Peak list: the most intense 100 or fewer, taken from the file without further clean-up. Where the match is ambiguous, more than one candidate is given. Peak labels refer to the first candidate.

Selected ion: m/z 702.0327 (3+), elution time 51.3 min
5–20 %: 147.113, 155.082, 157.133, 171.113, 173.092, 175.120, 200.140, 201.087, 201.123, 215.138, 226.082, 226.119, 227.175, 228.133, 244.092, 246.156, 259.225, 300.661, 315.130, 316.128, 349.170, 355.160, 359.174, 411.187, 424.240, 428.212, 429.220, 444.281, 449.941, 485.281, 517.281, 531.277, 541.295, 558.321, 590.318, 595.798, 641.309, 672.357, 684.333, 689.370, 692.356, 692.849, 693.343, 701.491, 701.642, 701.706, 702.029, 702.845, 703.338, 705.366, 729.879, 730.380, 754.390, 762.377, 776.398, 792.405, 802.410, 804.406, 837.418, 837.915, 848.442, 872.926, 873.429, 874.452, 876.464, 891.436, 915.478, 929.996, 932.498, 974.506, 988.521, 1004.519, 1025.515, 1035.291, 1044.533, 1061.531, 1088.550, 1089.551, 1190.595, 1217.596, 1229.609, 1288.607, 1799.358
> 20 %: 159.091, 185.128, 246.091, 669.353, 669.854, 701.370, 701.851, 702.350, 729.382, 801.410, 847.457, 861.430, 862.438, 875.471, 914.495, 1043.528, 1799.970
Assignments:
m/z 147.113: y1
m/z 444.281: y4
m/z 558.321: y5
m/z 672.357: y6
m/z 801.410: y7
m/z 914.495: y8
m/z 1043.528: y9
m/z 1229.609: y10
m/z 974.506: y17(2+)
m/z 705.366: b6
m/z 762.377: b7
m/z 875.471: b8
m/z 531.277: b9(2+)
m/z 1190.595: b10
m/z 595.798: b10(2+)
m/z 541.295: y5-NH3
m/z 1025.515: y9-H2O
m/z 872.926: y15-H2O(2+)
m/z 702.029: precursor(3+)
m/z 159.091: imm W
m/z 802.410: y7 isotope
m/z 873.429: y15-H2O(2+) isotope
m/z 1044.533: y9 isotope
First choice: RKGFSEGLWEIENNPTVK
Match probability: 99%
Modified residues: none
Calculated monoisotopic mass: 2103.0749 Da
Precursor mass error: +0.6 ppm
Explained intensity: 24%
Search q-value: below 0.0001
Protein match: Hepatoma-derived growth factor (HDGF, P51858)
Location: 79-96
Species: Homo sapiens
Observed mass: 2103.076 Da
Residues the ladder does not order: K2-E6, P15-V17

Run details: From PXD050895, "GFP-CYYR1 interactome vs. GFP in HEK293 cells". This one is from Homo sapiens. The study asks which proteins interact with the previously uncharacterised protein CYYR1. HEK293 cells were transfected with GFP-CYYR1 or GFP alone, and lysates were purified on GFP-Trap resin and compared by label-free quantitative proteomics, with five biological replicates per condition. Experimental condition: strain: HEK293; material: cell lysate; extract: GFP-Trap affinity pull-down. The sample was digested using trypsin. The fragmentation method was HCD, and the measurements were made on Q Exactive HF-X.